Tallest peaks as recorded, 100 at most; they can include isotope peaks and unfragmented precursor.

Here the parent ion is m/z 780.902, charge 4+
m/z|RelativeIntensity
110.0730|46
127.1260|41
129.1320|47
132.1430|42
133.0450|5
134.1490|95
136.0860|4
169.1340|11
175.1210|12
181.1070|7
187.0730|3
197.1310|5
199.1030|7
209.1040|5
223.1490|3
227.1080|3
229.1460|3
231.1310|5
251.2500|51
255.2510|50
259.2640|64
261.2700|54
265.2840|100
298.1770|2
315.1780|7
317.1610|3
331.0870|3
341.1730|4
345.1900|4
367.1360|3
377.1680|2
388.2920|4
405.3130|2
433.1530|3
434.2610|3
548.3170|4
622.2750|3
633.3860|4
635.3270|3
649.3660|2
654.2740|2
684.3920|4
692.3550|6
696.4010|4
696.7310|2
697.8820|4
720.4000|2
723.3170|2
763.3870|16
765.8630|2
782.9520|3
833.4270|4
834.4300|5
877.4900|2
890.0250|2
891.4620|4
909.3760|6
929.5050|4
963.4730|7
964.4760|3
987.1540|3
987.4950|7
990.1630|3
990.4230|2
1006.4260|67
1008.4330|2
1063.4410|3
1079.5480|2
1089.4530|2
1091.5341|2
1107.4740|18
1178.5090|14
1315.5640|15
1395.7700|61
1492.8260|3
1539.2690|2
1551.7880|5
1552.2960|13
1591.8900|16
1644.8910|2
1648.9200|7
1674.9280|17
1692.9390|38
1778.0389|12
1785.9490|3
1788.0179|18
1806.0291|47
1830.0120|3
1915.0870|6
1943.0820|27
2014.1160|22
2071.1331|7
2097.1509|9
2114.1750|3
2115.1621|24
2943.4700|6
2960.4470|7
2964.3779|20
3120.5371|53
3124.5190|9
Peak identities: imm(H) = 110.0730, reporter = 127.1260, reporter = 129.1320, reporter = 132.1430, reporter = 134.1490, y1 = 175.1210, HA-CO internal = 181.1070, EG internal = 187.0730, HA internal = 209.1040, PVT internal = 298.1770, b1 = 434.2610, PVTIH internal = 548.3170, AEK[TMTpro] internal = 633.3860, b3 = 635.3270, b4 = 692.3550, y6 = 723.3170, b5 = 763.3870, b6 = 834.4300, y8 = 909.3760, b7 = 963.4730, b7 iso1 = 964.4760, y9 = 1006.4260, y17(2+) = 1079.5480, y10-H2O = 1089.4530, y10 = 1107.4740, y11 = 1178.5090, y12 = 1315.5640, b8 = 1395.7700, b9 = 1492.8260, b10 = 1591.8900, b11-H2O = 1674.9280, b11 = 1692.9390, a12 = 1778.0389, b12-H2O = 1788.0179, b12 = 1806.0291, a13 = 1915.0870, b13 = 1943.0820, b14 = 2014.1160, b15-H2O = 2097.1509, b15 = 2115.1621
Peptide: [TMTpro]-ENSGAAEK[TMTpro]PVTIHATPEGTSEAC[Carbamidomethyl]R, probability 0.99
PTMs: a TMTpro tag on the N-terminus, a TMTpro tag on K8 and carbamidomethylation on C23 | Explained intensity: 56% | Bond coverage: 17 of 23 | Residues whose order the peaks leave open: N2-S3, E17-G18, T19-C23

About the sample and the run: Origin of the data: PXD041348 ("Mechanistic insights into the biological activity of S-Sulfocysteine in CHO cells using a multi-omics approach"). Species sampled: Cricetulus griseus. Proteins were digested with trypsin. Instrument for these spectra: timsTOF Pro.